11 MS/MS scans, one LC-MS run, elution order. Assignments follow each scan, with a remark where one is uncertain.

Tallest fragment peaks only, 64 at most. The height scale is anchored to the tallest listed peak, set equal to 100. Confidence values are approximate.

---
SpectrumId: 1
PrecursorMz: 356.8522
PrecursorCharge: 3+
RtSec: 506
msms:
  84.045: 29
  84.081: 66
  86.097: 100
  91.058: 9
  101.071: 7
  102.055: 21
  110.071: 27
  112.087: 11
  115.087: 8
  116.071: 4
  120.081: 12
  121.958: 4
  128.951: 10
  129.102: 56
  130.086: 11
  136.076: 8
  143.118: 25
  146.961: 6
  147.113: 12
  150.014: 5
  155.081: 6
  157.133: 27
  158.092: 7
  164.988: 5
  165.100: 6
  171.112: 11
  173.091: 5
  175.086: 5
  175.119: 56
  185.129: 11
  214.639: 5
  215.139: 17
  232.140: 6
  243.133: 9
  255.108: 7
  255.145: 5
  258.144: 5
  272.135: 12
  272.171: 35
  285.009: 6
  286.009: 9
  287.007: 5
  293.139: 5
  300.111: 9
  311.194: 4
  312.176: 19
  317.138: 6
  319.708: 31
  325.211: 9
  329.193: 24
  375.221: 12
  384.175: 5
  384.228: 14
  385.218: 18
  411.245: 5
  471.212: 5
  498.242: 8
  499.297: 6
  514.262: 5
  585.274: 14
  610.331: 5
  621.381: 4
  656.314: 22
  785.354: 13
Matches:
#1 VALEASGEHR, probability 99%
Error: -1.1 ppm
Protein: Endosialin (CD248, Q9HCU0)
Species: Homo sapiens
Interpreted peaks: y1 = 175.119 | y2 = 312.176 | y4 = 498.242 | y5 = 585.274 | y5^2 = 293.139 | y6 = 656.314 | y7 = 785.354 | b2 = 171.112 | y1-17 = 158.092 | y7-18^2 = 384.175 | a2 = 143.118 | immonium E-18 = 84.045 | immonium L/I = 86.097 | immonium E = 102.055 | immonium H = 110.071 | immonium R-17 = 112.087

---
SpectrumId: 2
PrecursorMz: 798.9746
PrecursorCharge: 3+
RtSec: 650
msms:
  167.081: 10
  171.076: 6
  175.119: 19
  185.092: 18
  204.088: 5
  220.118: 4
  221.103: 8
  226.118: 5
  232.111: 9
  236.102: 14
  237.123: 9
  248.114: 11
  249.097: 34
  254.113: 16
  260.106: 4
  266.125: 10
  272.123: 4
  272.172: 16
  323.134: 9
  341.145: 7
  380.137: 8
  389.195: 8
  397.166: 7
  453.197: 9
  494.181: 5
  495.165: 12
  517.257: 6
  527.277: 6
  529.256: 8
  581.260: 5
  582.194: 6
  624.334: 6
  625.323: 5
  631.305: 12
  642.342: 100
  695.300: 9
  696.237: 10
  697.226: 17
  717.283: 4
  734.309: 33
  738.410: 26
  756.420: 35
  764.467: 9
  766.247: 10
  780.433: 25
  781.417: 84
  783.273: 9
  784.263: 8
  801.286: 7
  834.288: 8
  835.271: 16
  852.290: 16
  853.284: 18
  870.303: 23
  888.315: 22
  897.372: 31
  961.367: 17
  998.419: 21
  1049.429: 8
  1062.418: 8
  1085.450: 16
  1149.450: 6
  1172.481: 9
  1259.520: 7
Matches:
#1 QHMDSDSSPSSSSTYCNQMM(+15.99)R, probability 50%
#2 QHMDSDSSPSSSSTYCNQM(+15.99)MR, probability 45%
These differ only in where the modification sits.
Protein: Ribonuclease pancreatic (RNASE1, P07998)
Species: Homo sapiens
Interpreted peaks, assuming the first: y1 = 175.119 | y3 = 453.197 | y4 = 581.260 | y5 = 695.300 | y7 = 961.367 | y8 = 1062.418 | y9 = 1149.450 | b2 = 266.125 | b3 = 397.166 | b7 = 801.286 | b8 = 888.315 | y3-64 = 389.195 | y4-64 = 517.257 | y6-64 = 734.309 | y7-64 = 897.372 | y8-64 = 998.419 | y9-64 = 1085.450 | y10-64 = 1172.481 | y11-64 = 1259.520 | b2-18 = 248.114 | b2-17 = 249.097 | b3-17 = 380.137 | b4-18 = 494.181 | b4-17 = 495.165 | b5-17 = 582.194 | b6-18 = 696.237 | b6-17 = 697.226 | b7-18 = 783.273 | b7-17 = 784.263 | b8-18 = 870.303 | SSP-18 internal = 254.113 | SSP internal = 272.123

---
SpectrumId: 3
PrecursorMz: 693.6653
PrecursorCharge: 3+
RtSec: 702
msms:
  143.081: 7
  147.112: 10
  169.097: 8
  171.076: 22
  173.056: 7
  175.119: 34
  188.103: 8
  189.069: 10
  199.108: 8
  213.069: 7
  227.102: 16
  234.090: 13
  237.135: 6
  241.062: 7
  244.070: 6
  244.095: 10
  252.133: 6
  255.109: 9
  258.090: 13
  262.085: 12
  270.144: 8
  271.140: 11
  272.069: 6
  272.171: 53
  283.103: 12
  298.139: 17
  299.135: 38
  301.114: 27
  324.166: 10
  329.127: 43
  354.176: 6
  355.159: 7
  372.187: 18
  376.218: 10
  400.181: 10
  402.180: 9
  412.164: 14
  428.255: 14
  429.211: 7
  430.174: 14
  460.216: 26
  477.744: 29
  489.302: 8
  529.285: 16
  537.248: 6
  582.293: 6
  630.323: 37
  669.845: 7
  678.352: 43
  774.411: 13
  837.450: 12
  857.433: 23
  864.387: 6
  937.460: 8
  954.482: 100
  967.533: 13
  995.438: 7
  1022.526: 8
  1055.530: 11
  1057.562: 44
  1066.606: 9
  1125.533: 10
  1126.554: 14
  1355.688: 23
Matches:
#1 PQC(+57.02)PGRC(+57.02)PATPPTC(+57.02)APGVR, probability 80%
Interpreted peaks: y1 = 175.119 | y4 = 428.255 | y8 = 857.433 | y8^2 = 429.211 | y9 = 954.482 | y9^2 = 477.744 | y10 = 1055.530 | y11 = 1126.554 | y9-17 = 937.460 | PAT-18 internal = 252.133 | PAT internal = 270.144 | C(+57.02)PA internal = 329.127 | C(+57.02)PAT internal = 430.174

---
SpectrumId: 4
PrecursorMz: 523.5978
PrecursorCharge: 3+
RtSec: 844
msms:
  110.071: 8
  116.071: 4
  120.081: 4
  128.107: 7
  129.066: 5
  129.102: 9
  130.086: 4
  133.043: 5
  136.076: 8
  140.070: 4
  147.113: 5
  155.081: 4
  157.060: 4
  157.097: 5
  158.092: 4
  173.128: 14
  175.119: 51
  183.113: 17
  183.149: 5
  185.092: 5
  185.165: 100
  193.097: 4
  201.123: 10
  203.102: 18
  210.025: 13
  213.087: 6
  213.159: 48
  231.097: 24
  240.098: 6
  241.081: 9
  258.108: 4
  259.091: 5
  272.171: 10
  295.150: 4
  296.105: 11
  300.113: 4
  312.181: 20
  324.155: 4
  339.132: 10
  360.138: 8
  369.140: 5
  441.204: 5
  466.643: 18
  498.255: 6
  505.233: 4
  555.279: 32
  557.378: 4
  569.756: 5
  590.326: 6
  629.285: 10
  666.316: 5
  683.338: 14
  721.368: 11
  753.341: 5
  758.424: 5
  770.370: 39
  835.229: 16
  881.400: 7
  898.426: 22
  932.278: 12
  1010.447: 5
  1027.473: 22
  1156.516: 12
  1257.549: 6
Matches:
#1 VLVTEEQSQGWHR, probability 99%
Error: -1.7 ppm
Protein: T-cell antigen CD7 (CD7, P09564)
Species: Homo sapiens
Interpreted peaks: y1 = 175.119 | y2 = 312.181 | y3 = 498.255 | y4 = 555.279 | y5 = 683.338 | y6 = 770.370 | y7 = 898.426 | y8 = 1027.473 | y9 = 1156.516 | y10 = 1257.549 | y10^2 = 629.285 | b2 = 213.159 | y1-17 = 158.092 | y2-17 = 295.150 | y5-17 = 666.316 | y6-17 = 753.341 | y7-17 = 881.400 | y7-17^2 = 441.204 | y8-17 = 1010.447 | y8-18^2 = 505.233 | y9-18^2 = 569.756 | a2 = 185.165 | VT-28 internal = 173.128 | VT-18 internal = 183.113 | VT internal = 201.123 | TE-28 internal = 203.102 | TE-18 internal = 213.087 | TE internal = 231.097 | EQ-18 internal = 240.098 | EE-18 internal = 241.081 | EQ internal = 258.108 | EE internal = 259.091 | TEE internal = 360.138 | immonium H = 110.071

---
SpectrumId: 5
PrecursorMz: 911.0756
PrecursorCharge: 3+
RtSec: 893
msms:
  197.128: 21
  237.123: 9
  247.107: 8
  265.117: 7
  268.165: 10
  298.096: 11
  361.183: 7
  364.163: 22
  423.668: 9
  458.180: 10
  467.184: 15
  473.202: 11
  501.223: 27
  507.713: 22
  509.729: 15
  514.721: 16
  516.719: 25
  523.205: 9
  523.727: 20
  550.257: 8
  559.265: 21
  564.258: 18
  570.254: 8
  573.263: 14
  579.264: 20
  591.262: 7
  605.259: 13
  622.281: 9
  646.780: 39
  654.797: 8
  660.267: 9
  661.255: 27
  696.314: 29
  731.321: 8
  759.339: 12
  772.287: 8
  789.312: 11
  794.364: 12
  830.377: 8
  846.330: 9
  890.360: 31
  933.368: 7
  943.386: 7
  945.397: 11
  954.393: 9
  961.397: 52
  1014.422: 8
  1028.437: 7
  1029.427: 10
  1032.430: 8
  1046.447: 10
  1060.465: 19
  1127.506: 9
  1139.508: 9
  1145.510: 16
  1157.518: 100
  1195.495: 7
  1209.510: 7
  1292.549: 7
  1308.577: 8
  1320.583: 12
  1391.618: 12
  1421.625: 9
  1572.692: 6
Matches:
#1 VPGC(+57.02)AHHADSLYTYPVATQC(+57.02)HC(+57.02)GK selected as M+2, probability 99%
Protein: Follitropin subunit beta (FSHB, P01225)
Species: Homo sapiens
Interpreted peaks: y3 = 364.163 | y4 = 501.223 | y5 = 661.255 | y6 = 789.312 | y7 = 890.360 | y8 = 961.397 | y9 = 1060.465 | y10 = 1157.518 | y10^2 = 579.264 | y11 = 1320.583 | y12 = 1421.625 | b2 = 197.128 | b6 = 622.281 | b7 = 759.339 | b8 = 830.377 | b9 = 945.397 | b9^2 = 473.202 | b10 = 1032.430 | b10^2 = 516.719 | b11 = 1145.510 | b11^2 = 573.263 | b12 = 1308.577 | b12^2 = 654.797 | b14 = 1572.692 | y6-17 = 772.287 | y8-18 = 943.386 | y10-18 = 1139.508 | y10-18^2 = 570.254 | b10-18 = 1014.422 | b10-18^2 = 507.713 | b11-18 = 1127.506 | b11-18^2 = 564.258 | b13-18 = 1391.618 | b13-18^2 = 696.314 | YT-28 internal = 237.123 | YT-18 internal = 247.107 | YT internal = 265.117 | PVA internal = 268.165 | C(+57.02)H internal = 298.096 | PGC(+57.02)AH internal = 523.205 | PGC(+57.02)AHH internal = 660.267

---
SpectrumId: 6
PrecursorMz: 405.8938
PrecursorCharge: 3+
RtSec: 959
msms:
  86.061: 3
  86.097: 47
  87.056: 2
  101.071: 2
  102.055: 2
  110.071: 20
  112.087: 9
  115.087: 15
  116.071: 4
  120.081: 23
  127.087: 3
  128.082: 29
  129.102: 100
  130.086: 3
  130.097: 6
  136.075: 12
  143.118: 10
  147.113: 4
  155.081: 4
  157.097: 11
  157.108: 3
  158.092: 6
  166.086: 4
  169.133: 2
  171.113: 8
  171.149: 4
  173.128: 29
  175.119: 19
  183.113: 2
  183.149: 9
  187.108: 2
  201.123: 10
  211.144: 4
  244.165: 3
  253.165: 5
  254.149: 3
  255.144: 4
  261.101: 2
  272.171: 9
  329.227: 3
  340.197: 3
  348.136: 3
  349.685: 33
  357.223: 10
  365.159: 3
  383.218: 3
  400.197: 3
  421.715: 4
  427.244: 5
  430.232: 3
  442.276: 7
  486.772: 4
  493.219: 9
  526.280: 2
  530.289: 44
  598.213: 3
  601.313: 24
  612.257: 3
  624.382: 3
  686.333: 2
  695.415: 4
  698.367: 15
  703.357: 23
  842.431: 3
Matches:
#1 GVSLRPIGASCR, probability 99%
Error: +3.4 ppm
Protein: Liver-expressed antimicrobial peptide 2 (LEAP2, Q969E1)
Species: Homo sapiens
Interpreted peaks: y1 = 175.119 | y3 = 365.159 | y5 = 493.219 | y7 = 703.357 | y8^2 = 430.232 | y9^2 = 486.772 | y10^2 = 530.289 | b2 = 157.097 | y1-18 = 157.108 | y1-17 = 158.092 | y2-17 = 261.101 | y3-17 = 348.136 | y7-17 = 686.333 | y8-17 = 842.431 | y8-17^2 = 421.715 | a2 = 129.102 | IG-28 internal = 143.118 | IG internal = 171.113 | SL-28 internal = 173.128 | SL-18 internal = 183.113 | PI-28 internal = 183.149 | VS internal = 187.108 | SL internal = 201.123 | PI internal = 211.144 | SLR internal = 357.223 | immonium L/I = 86.097 | immonium R-17 = 112.087

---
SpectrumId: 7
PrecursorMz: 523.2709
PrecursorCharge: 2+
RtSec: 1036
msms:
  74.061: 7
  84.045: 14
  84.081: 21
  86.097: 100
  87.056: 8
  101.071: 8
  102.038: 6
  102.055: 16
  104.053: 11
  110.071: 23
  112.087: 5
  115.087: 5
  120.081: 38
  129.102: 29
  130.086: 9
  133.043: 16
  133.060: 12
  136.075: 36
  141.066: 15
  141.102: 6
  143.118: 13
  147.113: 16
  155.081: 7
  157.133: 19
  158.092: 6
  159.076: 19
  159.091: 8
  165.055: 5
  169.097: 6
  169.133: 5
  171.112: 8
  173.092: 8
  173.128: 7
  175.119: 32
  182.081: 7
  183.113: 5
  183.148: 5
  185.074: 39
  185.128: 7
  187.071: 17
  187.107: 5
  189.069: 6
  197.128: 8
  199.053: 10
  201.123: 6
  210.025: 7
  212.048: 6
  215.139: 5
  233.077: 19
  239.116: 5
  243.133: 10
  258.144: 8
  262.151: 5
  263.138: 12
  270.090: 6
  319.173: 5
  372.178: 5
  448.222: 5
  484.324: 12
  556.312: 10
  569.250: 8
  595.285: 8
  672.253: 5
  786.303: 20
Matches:
#1 GEELELVEK, probability 25%
Interpreted peaks: y1 = 147.113 | b2 = 187.071 | y1-18 = 129.102 | y1-17 = 130.086 | y2-18 = 258.144 | a2 = 159.076 | EEL internal = 372.178 | immonium E-18 = 84.045 | immonium K-17 = 84.081 | immonium L/I = 86.097 | immonium E = 102.055

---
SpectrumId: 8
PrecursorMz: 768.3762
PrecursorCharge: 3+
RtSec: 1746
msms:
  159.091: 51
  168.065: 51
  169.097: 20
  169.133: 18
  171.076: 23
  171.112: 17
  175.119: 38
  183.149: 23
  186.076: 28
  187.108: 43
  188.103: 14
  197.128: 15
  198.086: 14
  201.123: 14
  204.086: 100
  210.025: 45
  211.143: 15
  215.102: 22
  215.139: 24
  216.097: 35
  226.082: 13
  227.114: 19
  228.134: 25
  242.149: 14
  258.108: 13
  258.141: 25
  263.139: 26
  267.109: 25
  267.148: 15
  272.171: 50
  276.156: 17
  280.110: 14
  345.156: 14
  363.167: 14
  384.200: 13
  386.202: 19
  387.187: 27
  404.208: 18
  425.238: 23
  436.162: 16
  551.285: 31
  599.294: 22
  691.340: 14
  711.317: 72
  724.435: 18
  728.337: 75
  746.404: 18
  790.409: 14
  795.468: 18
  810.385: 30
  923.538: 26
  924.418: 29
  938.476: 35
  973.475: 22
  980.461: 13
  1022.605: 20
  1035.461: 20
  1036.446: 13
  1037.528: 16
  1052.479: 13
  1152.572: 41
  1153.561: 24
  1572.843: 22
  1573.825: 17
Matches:
#1 NTFVHEPLVDVQNVC(+57.02)FQEK, probability 99%
Error: +0.7 ppm
Protein: Ribonuclease pancreatic (RNASE1, P07998)
Species: Homo sapiens
Interpreted peaks: y2 = 276.156 | y3 = 404.208 | y4 = 551.285 | y5 = 711.317 | y6 = 810.385 | y7 = 924.418 | y8 = 1052.479 | b2 = 216.097 | b3 = 363.167 | b5 = 599.294 | b6 = 728.337 | b8 = 938.476 | b9 = 1037.528 | b10 = 1152.572 | y2-18 = 258.141 | y3-18 = 386.202 | y3-17 = 387.187 | y8-17 = 1035.461 | b2-18 = 198.086 | b3-18 = 345.156 | a2 = 188.103 | PLVD internal = 425.238

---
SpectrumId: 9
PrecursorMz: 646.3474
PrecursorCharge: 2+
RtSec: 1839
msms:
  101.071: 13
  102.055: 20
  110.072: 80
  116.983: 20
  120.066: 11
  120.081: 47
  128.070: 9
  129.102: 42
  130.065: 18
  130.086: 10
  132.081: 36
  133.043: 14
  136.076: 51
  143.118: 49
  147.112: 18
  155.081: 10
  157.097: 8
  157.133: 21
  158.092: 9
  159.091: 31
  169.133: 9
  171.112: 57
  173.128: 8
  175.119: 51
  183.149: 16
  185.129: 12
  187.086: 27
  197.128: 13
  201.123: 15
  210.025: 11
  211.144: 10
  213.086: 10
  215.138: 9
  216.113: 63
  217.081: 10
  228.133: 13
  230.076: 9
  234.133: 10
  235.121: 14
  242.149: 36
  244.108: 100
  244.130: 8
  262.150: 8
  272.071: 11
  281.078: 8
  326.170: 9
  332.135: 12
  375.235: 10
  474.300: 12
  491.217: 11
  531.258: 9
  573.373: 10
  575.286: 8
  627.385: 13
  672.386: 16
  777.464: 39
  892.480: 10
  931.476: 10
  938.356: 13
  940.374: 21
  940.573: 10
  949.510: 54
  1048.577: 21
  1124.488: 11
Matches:
#1 GWVGDGFVVISR, probability 99%
Error: +6.3 ppm
Protein: Lymphatic vessel endothelial hyaluronic acid receptor 1 (LYVE1, Q9Y5Y7)
Species: Homo sapiens
Interpreted peaks: y1 = 175.119 | y2 = 262.150 | y3 = 375.235 | y4 = 474.300 | y5 = 573.373 | y7 = 777.464 | y8 = 892.480 | y9 = 949.510 | y10 = 1048.577 | b2 = 244.108 | y1-17 = 158.092 | a2 = 216.113 | GDG internal = 230.076 | immonium F = 120.081 | immonium W = 159.091

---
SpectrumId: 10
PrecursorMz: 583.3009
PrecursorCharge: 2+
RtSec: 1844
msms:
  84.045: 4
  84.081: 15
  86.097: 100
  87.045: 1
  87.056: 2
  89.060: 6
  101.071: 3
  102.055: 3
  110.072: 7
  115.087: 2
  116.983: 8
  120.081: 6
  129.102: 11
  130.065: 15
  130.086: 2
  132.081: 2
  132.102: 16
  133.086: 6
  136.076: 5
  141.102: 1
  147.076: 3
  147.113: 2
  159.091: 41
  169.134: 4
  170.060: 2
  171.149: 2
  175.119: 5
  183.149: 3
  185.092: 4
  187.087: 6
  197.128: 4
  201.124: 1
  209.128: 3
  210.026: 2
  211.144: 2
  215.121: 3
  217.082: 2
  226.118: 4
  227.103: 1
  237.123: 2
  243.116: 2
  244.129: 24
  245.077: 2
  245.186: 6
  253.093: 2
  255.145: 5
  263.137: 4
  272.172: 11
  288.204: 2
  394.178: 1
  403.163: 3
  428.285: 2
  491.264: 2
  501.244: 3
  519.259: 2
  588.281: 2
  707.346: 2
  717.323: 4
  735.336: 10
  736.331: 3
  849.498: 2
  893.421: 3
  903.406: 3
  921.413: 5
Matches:
#1 KTCSVSEWII, probability 75%
Interpreted peaks: y1 = 132.102 | y2 = 245.186 | b5 = 519.259 | b7 = 735.336 | b8 = 921.413 | b4-17 = 403.163 | b5-18 = 501.244 | b6-18 = 588.281 | b7-18 = 717.323 | b8-18 = 903.406 | a5 = 491.264 | a8 = 893.421 | SE internal = 217.082 | immonium E-18 = 84.045 | immonium K-17 = 84.081 | immonium L/I = 86.097 | immonium E = 102.055 | immonium W = 159.091

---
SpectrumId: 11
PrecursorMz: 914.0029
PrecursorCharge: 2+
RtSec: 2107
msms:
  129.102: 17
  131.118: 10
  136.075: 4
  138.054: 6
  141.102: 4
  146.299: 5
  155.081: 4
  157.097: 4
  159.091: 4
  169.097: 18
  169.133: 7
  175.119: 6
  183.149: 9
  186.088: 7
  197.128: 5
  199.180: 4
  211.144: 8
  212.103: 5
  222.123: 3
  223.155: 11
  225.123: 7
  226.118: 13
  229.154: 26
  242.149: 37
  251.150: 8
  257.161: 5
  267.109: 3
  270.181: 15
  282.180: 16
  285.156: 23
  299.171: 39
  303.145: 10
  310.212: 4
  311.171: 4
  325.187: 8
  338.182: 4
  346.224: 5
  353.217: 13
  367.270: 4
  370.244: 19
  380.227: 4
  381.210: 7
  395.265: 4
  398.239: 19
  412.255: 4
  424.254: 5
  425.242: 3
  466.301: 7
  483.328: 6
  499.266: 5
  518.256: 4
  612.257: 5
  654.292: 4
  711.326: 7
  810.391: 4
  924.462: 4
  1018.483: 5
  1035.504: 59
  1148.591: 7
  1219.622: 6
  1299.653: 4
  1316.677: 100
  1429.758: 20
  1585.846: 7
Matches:
#1 LQGVLPALPQVVC(+57.02)NYR, probability 99%
Error: +2.2 ppm
Interpreted peaks: y1 = 175.119 | y2 = 338.182 | y4 = 612.257 | y5 = 711.326 | y6 = 810.391 | y8 = 1035.504 | y8^2 = 518.256 | y9 = 1148.591 | y10 = 1219.622 | y11 = 1316.677 | y12 = 1429.758 | y14 = 1585.846 | b2 = 242.149 | b3 = 299.171 | b4 = 398.239 | y8-17 = 1018.483 | y11-17 = 1299.653 | b2-17 = 225.123 | b4-18 = 380.227 | b4-17 = 381.210 | a4 = 370.244 | GV-28 internal = 129.102 | PA-28 internal = 141.102 | GV internal = 157.097 | PA internal = 169.097 | LP-28 internal = 183.149 | QG internal = 186.088 | LP internal = 211.144 | PQ internal = 226.118 | GVL internal = 270.181 | LPA internal = 282.180 | QGV internal = 285.156 | VLP internal = 310.212 | PQV internal = 325.187 | LPAL internal = 395.265 | PQVV internal = 424.254 | immonium Y = 136.075

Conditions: The sample originates from Homo sapiens. Protein digestion was performed with trypsin. Run on Q Exactive, fragmented with HCD.